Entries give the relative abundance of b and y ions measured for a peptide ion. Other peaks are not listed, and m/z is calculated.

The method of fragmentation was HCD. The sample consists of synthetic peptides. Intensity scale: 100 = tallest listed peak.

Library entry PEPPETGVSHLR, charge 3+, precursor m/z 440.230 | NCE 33
175.119|12 [y1+]
213.135|5 [y3++]
227.103|47 [b2+]
256.651|9 [y4++]
288.203|8 [y2+]
306.185|2 [y5++]
324.155|14 [b3+]
334.696|3 [y6++]
385.219|6 [y7++]
421.208|3 [b4+]
425.262|10 [y3+]
449.741|4 [y8++]
498.267|58 [y9++]
512.294|36 [y4+]
546.793|100 [y10++]
550.251|4 [b5+]
572.785|1 [b11++]
611.362|6 [y5+]
668.384|15 [y6+]
708.320|8 [b7+]
769.432|21 [y7+]
807.388|1 [b8+]
898.474|10 [y8+]
995.527|18 [y9+]

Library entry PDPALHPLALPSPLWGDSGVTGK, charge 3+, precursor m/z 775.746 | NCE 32
147.113|8 [y1+]
204.134|18 [y2+]
213.087|81 [b2+]
305.182|47 [y3+]
310.140|5 [b3+]
316.164|7 [b6++]
364.690|4 [b7++]
381.177|12 [b4+]
404.250|5 [y4+]
421.232|19 [b8++]
453.719|10 [y9++]
456.751|66 [b9++]
461.272|12 [y5+]
494.261|16 [b5+]
510.261|2 [y10++]
513.293|30 [b10++]
548.304|45 [y6+]
558.788|92 [y11++]
561.819|11 [b11++]
602.304|6 [y12++]
605.335|12 [b12++]
631.320|60 [b6+]
650.830|28 [y13++]
653.861|7 [b13++]
663.331|19 [y7+]
707.372|4 [y14++]
710.403|6 [b14++]
720.352|98 [y8+]
728.373|3 [b7+]
803.443|1 [b15++]
841.457|5 [b8+]
847.959|3 [y17++]
906.432|100 [y9+]
912.494|28 [b9+]
916.489|3 [y18++]
1008.549|2 [y20++]
1019.516|19 [y10+]
1025.578|61 [b10+]
1057.076|13 [y21++]
1114.589|2 [y22++]
1116.568|41 [y11+]
1203.600|15 [y12+]
1209.663|19 [b12+]
1300.653|34 [y13+]
1413.737|3 [y14+]
1419.799|9 [b14+]
1484.774|2 [y15+]
1694.911|4 [y17+]

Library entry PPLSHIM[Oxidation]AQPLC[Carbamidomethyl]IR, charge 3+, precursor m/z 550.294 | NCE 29
175.119|12 [y1+]
195.113|3 [b2+]
266.648|4 [b5++]
288.203|3 [y2+]
323.190|8 [b6++]
329.689|20 [y5++]
396.707|28 [b7++]
432.226|19 [b8++]
448.234|10 [y3+]
496.255|47 [b9++]
502.754|3 [y8++]
532.288|21 [b5+]
561.318|7 [y4+]
645.372|9 [b6+]
658.370|100 [y5+]
681.339|5 [b12++]
776.410|47 [y13++]
786.429|7 [y6+]
857.466|10 [y7+]
863.444|8 [b8+]
991.503|6 [b9+]
1004.502|5 [y8+]

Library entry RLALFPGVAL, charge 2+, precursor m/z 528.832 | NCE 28
132.102|22 [y1+]
203.139|56 [y2+]
301.195|1 [b5++]
302.207|2 [y3+]
341.230|1 [b3+]
349.721|4 [b6++]
378.232|15 [b7++]
427.766|15 [b8++]
454.314|7 [b4+]
456.282|21 [y5+]
463.285|4 [b9++]
601.382|59 [b5+]
603.350|3 [y6+]
755.456|89 [b7+]
854.525|100 [b8+]
925.562|23 [b9+]

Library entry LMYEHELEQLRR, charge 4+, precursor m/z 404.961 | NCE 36
175.119|75 [y1+]
245.132|4 [b2+]
286.685|15 [y4++]
331.220|4 [y2+]
351.206|12 [y5++]
360.868|51 [y8+++]
403.883|2 [y9+++]
407.748|54 [y6++]
444.304|4 [y3+]
472.270|78 [y7++]
540.799|100 [y8++]
572.363|11 [y4+]
605.320|51 [y9++]
686.852|35 [y10++]
701.405|6 [y5+]
814.489|11 [y6+]
943.532|8 [y7+]

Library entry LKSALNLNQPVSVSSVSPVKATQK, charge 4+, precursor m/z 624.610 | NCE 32
147.113|8 [y1+]
242.186|14 [b2+]
275.171|4 [y2+]
314.195|3 [b6++]
329.218|3 [b3+]
337.713|1 [y6++]
370.737|3 [b7++]
376.219|7 [y3+]
386.240|10 [y7++]
400.255|8 [b4+]
427.758|16 [b8++]
429.756|15 [y8++]
447.256|11 [y4+]
479.290|5 [y9++]
491.788|16 [b9++]
505.291|20 [y15+++]
513.340|13 [b5+]
522.806|11 [y10++]
540.314|3 [b10++]
566.322|54 [y11++]
575.351|11 [y5+]
589.848|1 [b11++]
615.856|19 [y12++]
627.382|25 [b6+]
633.364|1 [b12++]
659.372|84 [y13++]
674.420|3 [y6+]
708.906|21 [y14++]
740.466|18 [b7+]
757.433|100 [y15++]
771.472|35 [y7+]
783.776|1 [b23+++]
819.465|1 [b16++]
821.462|3 [y16++]
854.509|15 [b8+]
858.504|38 [y8+]
878.484|4 [y17++]
935.026|1 [y18++]
957.573|9 [y9+]
982.568|16 [b9+]
992.047|1 [y19++]
1044.605|12 [y10+]
1048.589|1 [y20++]
1131.637|24 [y11+]
1178.689|1 [b11+]
1230.705|3 [y12+]
1317.737|9 [y13+]
1416.806|1 [y14+]
1513.858|1 [y15+]

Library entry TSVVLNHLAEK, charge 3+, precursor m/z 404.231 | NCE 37
147.113|79 [y1+]
189.087|69 [b2+]
276.155|31 [y2+]
288.155|6 [b3+]
299.171|16 [y5++]
347.193|100 [y3+]
356.193|21 [y6++]
412.735|20 [y7++]
460.277|82 [y4+]
462.269|11 [y8++]
597.336|57 [y5+]
711.378|57 [y6+]
824.462|49 [y7+]
923.531|16 [y8+]

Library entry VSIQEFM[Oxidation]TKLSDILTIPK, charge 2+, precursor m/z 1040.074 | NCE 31
147.113|9 [y1+]
187.108|2 [b2+]
244.166|100 [y2+]
300.192|2 [b3+]
357.250|11 [y3+]
428.250|3 [b4+]
458.297|7 [y4+]
557.293|5 [b5+]
571.381|4 [y5+]
684.465|4 [y6+]
698.345|8 [b12++]
704.361|3 [b6+]
754.887|3 [b13++]
851.397|3 [b7+]
861.953|2 [b15++]
886.524|2 [y8+]
890.482|2 [y15++]
999.608|6 [y9+]
1193.623|2 [b10+]
1375.786|2 [y12+]
1395.682|4 [b12+]
1508.766|2 [b13+]

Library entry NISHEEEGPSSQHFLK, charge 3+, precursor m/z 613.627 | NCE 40
147.113|100 [y1+]
228.134|38 [b2+]
260.197|30 [y2+]
315.166|10 [b3+]
380.211|23 [y6++]
407.265|35 [y3+]
452.225|20 [b4+]
472.253|22 [y8++]
500.764|11 [y9++]
544.324|40 [y4+]
581.268|64 [b5+]
672.383|9 [y5+]
710.310|29 [b6+]
759.415|22 [y6+]
839.353|20 [b7+]
846.447|52 [y7+]
896.374|29 [b8+]
943.500|20 [y8+]
1000.521|22 [y9+]

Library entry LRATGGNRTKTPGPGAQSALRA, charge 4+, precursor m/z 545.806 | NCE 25
246.156|4 [y2+]
259.158|4 [y5++]
323.188|9 [y6++]
359.240|7 [y3+]
418.570|4 [y13+++]
418.574|4 [b12+++]
430.277|20 [y4+]
435.743|34 [y9++]
437.581|6 [b13+++]
464.254|5 [y10++]
464.260|5 [b9++]
469.932|17 [b14+++]
488.939|16 [b15+++]
512.618|67 [b16+++]
512.780|22 [y11++]
517.309|67 [y5+]
528.307|25 [b10++]
542.301|27 [y16+++]
555.304|100 [b17+++]
578.831|12 [b11++]
584.315|23 [b18+++]
607.994|11 [b19+++]
627.352|7 [y13++]
627.357|7 [b12++]
645.368|30 [y6+]
655.868|35 [b13++]
716.405|10 [y7+]
732.905|8 [b15++]
768.424|15 [b16++]
773.426|12 [y8+]
870.479|4 [y9+]
1156.655|3 [b11+]

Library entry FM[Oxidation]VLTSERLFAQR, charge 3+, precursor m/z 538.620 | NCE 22
175.119|1 [y1+]
295.111|25 [b2+]
374.215|1 [y3+]
394.180|10 [b3+]
395.738|1 [y6++]
460.259|1 [y7++]
490.747|1 [b8++]
503.775|5 [y8++]
507.264|2 [b4+]
547.289|1 [b9++]
554.299|18 [y9++]
608.311|1 [b5+]
610.841|37 [y10++]
634.367|1 [y5+]
660.375|100 [y11++]
733.893|10 [y12++]

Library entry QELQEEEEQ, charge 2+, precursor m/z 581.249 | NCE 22
147.076|100 [y1+]
258.108|39 [b2+]
276.119|28 [y2+]
371.193|10 [b3+]
405.162|10 [y3+]
499.251|14 [b4+]
534.204|6 [y4+]
628.294|17 [b5+]
663.247|5 [y5+]
757.336|28 [b6+]
886.379|35 [b7+]
904.389|4 [y7+]
1015.421|52 [b8+]

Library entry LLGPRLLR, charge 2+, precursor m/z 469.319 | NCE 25
175.119|100 [y1+]
227.175|46 [b2+]
288.203|8 [y2+]
327.724|7 [y5++]
356.235|32 [y6++]
412.777|15 [y7++]
711.462|11 [y6+]
763.519|75 [b7+]